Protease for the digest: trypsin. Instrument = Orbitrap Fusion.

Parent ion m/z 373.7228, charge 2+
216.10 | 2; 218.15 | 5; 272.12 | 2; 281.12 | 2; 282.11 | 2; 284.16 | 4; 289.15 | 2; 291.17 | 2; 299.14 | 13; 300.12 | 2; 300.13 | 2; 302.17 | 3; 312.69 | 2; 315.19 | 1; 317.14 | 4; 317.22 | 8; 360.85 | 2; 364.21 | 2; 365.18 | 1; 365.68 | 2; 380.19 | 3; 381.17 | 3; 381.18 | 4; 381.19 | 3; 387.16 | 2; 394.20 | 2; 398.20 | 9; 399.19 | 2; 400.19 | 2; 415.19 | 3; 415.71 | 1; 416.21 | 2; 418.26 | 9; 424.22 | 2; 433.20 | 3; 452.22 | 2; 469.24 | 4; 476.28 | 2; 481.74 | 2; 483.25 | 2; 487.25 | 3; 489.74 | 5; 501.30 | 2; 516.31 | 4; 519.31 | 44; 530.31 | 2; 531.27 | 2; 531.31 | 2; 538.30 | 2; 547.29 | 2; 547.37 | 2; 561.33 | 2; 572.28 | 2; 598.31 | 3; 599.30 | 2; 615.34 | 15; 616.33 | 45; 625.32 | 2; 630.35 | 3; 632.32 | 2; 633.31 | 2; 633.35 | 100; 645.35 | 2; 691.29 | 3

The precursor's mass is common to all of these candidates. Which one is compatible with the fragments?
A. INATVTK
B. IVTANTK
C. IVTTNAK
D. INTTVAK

Pick D, INTTVAK.

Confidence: 98%
Annotation:
mz,ion
218.15,y2 +AK
317.22,y3 +V
418.26,y4 +T
519.31,y5 +T
633.35,y6 +N
501.30,y5-H2O
615.34,y6-H2O
616.33,y6-NH3
299.14,NTT-H2O internal
302.17,TTV internal
317.14,NTT internal
416.21,NTTV internal